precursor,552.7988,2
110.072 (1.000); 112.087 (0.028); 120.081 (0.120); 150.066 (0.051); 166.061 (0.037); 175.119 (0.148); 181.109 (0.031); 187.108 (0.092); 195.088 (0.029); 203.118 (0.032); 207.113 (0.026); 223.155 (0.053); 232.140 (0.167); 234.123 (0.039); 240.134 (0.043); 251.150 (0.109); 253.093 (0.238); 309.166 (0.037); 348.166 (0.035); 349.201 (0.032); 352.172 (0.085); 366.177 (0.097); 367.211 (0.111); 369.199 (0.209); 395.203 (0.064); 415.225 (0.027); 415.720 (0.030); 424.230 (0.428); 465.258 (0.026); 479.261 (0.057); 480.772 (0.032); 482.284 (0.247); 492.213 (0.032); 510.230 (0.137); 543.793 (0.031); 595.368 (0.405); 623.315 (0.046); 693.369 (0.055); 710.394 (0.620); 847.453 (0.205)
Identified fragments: [(175.119, "y1"), (232.140, "y2"), (369.199, "y3"), (482.284, "y4"), (595.368, "y5"), (710.394, "y6"), (847.453, "y7"), (424.230, "y7++"), (480.772, "y8++"), (395.203, "b3"), (510.230, "b4"), (623.315, "b5"), (352.172, "y3-NH3"), (465.258, "y4-NH3"), (693.369, "y6-NH3"), (415.225, "y7-H2O++"), (415.720, "y7-NH3++"), (240.134, "b2-H2O"), (367.211, "a3"), (543.793, "precursor-H2O++"), (195.088, "internal-HG"), (223.155, "internal-LH-CO"), (251.150, "internal-LH"), (253.093, "internal-HD"), (366.177, "internal-LHD"), (479.261, "internal-LHDI"), (110.072, "imm. H"), (112.087, "imm. R-NH3")]
Sequence: [Carbamidomethyl]-SLHDILHGR (highly likely)
Modified residues: carbamidomethylation on the N-terminus
Chemical formula: C47H77N17O14
Calculated mass: 1103.5836 Da
Precursor error: -0.5 ppm
Explained intensity: 89%
Bond coverage: 8 of 8
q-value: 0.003
Measured neutral mass: 1103.583 Da
Residues the ladder does not order: none

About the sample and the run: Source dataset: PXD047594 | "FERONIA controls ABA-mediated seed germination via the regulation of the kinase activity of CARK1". Origin (species): Arabidopsis thaliana. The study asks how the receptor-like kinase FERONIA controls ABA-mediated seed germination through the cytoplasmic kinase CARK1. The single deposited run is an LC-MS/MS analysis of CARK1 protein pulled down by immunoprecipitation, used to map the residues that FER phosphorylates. Experimental condition: material: immunoprecipitated protein; extract: immunoprecipitation, tryptic digest. Cleavage enzyme: trypsin. The measurements used Q Exactive HF as the mass spectrometer and HCD for fragmentation.